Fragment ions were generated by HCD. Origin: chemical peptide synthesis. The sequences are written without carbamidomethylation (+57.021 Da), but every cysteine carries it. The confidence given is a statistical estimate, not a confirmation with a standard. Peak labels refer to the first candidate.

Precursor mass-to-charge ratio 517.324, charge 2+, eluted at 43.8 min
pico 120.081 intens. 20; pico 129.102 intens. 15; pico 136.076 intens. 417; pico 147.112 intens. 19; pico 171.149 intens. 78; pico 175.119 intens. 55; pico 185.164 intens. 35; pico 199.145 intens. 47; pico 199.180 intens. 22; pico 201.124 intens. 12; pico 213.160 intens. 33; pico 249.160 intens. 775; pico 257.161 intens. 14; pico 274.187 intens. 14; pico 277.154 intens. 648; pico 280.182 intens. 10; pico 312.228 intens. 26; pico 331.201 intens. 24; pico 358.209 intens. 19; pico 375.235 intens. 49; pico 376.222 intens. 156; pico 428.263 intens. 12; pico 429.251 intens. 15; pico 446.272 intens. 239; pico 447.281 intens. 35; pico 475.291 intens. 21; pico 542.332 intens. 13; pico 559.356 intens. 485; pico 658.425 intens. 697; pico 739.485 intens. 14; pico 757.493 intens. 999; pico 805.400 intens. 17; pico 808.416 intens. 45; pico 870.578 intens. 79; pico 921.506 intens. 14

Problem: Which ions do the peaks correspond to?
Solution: y(1) = 175.119; y(2) = 274.187; y(3) = 375.235; y(4) = 446.272; y(5) = 559.356; y(5)^2 = 280.182; y(6) = 658.425; y(7) = 757.493; y(8) = 870.578; b(2) = 277.154; b(3) = 376.222; b(4) = 475.291; y(2)-NH3 = 257.161; y(4)-H2O = 428.263; y(5)-NH3 = 542.332; y(7)-H2O = 739.485; b(3)-H2O = 358.209; a(2) = 249.160; internal VV-CO = 171.149; internal LV-CO = 185.164; internal VV = 199.145; internal TV = 201.124; internal LV = 213.160; internal LVV = 312.228; immonium Y = 136.076

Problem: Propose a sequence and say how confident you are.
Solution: YLVVLATVR (0.99)